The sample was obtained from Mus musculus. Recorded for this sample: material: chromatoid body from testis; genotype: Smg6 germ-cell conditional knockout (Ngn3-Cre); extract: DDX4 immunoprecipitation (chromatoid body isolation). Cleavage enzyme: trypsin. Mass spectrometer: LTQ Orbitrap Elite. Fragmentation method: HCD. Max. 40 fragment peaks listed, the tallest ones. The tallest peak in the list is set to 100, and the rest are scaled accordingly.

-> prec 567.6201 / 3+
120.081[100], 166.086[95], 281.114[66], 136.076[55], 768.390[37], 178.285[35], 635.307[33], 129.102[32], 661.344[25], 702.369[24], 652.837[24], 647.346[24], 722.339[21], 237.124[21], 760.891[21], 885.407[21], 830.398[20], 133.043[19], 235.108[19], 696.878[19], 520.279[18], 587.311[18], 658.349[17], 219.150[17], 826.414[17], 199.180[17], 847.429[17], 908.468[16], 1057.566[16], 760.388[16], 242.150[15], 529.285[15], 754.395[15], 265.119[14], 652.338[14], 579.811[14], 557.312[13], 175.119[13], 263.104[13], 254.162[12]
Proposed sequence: RPWFAGDKVTYVDF
Confidence in the match: 99%
Runners-up: none close
PTMs: none
Chemical formula: C82H113N19O21
Mass error: +1.5 ppm
Bond coverage: 9 of 13
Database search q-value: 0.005
Order not fixed by the main ion series: R1-P2, W3-F4, G6-D7, K8-V9
Peak annotations: 120.081 = imm(F), 136.076 = imm(Y), 166.086 = y1+, 237.124 = internal-TY-CO, 254.162 = b2+, 263.104 = y2-H2O+, 265.119 = internal-TY, 281.114 = y2+, 520.279 = b9-H2O++, 529.285 = b9++, 579.811 = b10++, 587.311 = b4+, 652.338 = b11-H2O++, 658.349 = b5+, 661.344 = b11++, 702.369 = b12-NH3++, 768.390 = b13++, 830.398 = b7+, 1057.566 = b9+